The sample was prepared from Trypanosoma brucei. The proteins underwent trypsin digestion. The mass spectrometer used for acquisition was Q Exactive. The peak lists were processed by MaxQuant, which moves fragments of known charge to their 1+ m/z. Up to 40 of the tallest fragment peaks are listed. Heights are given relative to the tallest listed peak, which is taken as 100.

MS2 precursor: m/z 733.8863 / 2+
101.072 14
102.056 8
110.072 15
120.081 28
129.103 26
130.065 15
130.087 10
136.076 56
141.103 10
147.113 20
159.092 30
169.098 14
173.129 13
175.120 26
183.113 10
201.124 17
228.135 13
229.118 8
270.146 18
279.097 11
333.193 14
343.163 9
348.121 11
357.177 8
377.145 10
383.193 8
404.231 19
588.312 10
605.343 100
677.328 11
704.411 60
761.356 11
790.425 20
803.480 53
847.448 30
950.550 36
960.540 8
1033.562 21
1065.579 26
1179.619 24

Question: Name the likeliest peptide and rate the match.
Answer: SSLNDFVVPFSVR
Confidence: near certain
Runners-up: none

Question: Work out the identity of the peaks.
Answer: Imm-F = 120.08, internal SL-CO = 173.13, y1+ = 175.12, internal SL-H2O = 183.11, internal SL = 201.12, internal LN = 228.14, b3-H2O+ = 270.15, internal LND = 343.16, internal NDF = 377.15, y5-NH3+ = 588.31, y5+ = 605.34, y6+ = 704.41, y7+ = 803.48, y8+ = 950.55, y9+ = 1065.58, y10+ = 1179.62

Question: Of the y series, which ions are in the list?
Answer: y1, y5, y6, y7, y8, y9 and y10.